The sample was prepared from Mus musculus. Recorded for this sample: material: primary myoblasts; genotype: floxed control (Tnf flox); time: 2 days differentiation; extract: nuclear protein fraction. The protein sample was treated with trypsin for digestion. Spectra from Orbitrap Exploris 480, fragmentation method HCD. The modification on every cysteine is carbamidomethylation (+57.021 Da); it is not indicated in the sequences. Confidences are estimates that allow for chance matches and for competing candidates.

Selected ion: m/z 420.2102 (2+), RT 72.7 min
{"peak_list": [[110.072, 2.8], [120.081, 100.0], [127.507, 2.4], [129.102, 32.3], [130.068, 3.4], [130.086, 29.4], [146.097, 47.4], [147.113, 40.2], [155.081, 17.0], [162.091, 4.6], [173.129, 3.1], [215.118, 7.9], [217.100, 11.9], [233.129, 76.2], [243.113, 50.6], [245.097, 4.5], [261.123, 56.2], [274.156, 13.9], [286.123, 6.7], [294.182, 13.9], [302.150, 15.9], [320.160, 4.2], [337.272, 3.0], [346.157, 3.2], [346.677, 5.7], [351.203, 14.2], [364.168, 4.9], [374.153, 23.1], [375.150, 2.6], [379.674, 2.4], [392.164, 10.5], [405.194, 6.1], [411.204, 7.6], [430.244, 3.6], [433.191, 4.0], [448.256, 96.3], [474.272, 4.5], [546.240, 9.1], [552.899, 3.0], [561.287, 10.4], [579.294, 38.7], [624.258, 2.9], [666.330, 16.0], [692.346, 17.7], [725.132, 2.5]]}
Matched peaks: 147.113 (y1), 294.182 (y2), 351.203 (y3), 448.256 (y4), 579.294 (y5), 666.330 (y6), 261.123 (b2), 392.164 (b3), 546.240 (b5), 129.102 (y1-H2O), 130.086 (y1-NH3), 430.244 (y4-H2O), 243.113 (b2-H2O), 374.153 (b3-H2O), 146.097 (a1), 233.129 (a2), 364.168 (a3), 411.204 (precursor-H2O²⁺), 155.081 (internal PG), 286.123 (internal MPG), 302.150 (internal PGF), 433.191 (internal MPGF), 120.081 (F immonium)
Proposed peptides:
#1 (+26)-FSMPGFK	very likely
Modified residues: an acetaldehyde adduct on the N-terminus; Calculated mass: 838.4047 Da; Precursor error: +1.3 ppm; Bonds covered: 6 of 6; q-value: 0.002; Protein match: AHNAK nucleoprotein (Ahnak, E9Q616)